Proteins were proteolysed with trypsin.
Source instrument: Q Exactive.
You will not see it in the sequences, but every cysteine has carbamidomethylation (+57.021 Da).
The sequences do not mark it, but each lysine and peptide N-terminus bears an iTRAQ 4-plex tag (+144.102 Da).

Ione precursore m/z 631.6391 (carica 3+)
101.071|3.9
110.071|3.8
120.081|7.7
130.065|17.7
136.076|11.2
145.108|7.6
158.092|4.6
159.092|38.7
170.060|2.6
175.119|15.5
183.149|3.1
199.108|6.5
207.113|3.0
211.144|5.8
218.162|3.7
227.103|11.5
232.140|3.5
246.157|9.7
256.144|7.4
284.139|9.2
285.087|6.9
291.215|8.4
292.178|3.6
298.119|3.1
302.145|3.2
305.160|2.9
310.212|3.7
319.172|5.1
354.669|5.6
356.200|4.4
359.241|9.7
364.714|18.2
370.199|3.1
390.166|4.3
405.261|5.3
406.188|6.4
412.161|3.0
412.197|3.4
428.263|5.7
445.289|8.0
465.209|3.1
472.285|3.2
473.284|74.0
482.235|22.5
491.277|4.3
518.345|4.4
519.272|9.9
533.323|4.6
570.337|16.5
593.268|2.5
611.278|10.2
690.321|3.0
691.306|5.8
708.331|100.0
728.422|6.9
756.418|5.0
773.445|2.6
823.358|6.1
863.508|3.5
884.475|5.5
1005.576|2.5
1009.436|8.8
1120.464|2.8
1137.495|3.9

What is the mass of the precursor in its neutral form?
1891.895 Da, calculated as (m/z − 1.00728) × 3.

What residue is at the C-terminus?
It is arginine (R).

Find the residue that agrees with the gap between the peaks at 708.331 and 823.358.
For a gap of 115.027, the match is aspartate (D), with residue mass 115.027.

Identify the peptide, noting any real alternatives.
TINPWQWDPEYSGR [0.99]

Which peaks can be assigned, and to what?
101.071 imm Q
136.076 imm Y
145.108 tag ion
158.092 y1-NH3
159.092 imm W
175.119 y1
199.108 internal PE-CO
218.162 a1
227.103 internal PE
232.140 y2
246.157 b1
256.144 internal PW-CO
284.139 internal PW
302.145 y3-NH3
319.172 y3
354.669 y6++
359.241 b2
390.166 internal PEY
412.197 internal PWQ
445.289 a3
465.209 y4-NH3
473.284 b3
482.235 y4
570.337 b4
593.268 y5-H2O
611.278 y5
690.321 y6-H2O
691.306 y6-NH3
708.331 y6
728.422 a5
756.418 b5
823.358 y7
884.475 b6
1009.436 y8
1120.464 y9-NH3
1137.495 y9